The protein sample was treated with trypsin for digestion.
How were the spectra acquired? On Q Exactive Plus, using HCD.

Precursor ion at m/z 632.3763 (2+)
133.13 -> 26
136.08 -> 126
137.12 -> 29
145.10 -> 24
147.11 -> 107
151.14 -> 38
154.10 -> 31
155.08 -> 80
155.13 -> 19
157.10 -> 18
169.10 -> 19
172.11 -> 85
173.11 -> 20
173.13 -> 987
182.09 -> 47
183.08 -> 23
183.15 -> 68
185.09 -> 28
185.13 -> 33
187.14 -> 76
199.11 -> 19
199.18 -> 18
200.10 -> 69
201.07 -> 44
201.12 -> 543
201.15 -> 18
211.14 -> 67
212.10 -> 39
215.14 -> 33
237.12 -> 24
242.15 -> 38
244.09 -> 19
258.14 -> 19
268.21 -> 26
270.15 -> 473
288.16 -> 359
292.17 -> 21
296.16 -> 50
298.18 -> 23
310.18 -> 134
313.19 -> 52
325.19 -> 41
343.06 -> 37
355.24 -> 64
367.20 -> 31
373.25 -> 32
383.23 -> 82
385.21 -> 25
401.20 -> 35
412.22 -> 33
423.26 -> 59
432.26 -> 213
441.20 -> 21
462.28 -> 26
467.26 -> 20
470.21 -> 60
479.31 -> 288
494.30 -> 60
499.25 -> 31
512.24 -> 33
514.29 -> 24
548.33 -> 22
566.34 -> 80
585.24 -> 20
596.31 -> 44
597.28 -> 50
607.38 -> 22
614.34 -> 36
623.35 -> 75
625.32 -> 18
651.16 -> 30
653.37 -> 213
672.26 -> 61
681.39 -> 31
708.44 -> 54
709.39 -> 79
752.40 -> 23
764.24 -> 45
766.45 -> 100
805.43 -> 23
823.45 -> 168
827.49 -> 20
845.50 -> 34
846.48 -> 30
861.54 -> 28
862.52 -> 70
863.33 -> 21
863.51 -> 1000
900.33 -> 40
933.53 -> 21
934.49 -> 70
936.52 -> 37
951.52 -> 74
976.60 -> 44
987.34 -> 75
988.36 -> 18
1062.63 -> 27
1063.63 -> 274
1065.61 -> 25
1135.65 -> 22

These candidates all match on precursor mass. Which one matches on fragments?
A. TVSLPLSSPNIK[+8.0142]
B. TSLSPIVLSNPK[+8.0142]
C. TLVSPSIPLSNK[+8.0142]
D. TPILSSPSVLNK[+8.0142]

Result: A, TVSLPLSSPNIK[+8.0142]. b and y ions that find a matching peak: 12 for A, 2 for B, 6 for C and 2 for D.

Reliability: 99%
Peak labels:
mz,ion
155.13,y1+
268.21,y2+
479.31,y4+
566.34,y5+
653.37,y6+
766.45,y7+
863.51,y8+
432.26,y8++
976.60,y9+
1063.63,y10+
201.12,b2+
288.16,b3+
137.12,y1-H2O+
462.28,y4-NH3+
548.33,y5-H2O+
845.50,y8-H2O+
846.48,y8-NH3+
270.15,b3-H2O+
383.23,b4-H2O+
173.13,a2+
157.10,internal SP-CO
183.15,internal LP-CO
185.09,internal SP
211.14,internal LP
212.10,internal PN
298.18,internal SLP
325.19,internal PNI
412.22,internal SPNI
596.31,internal PLSSPN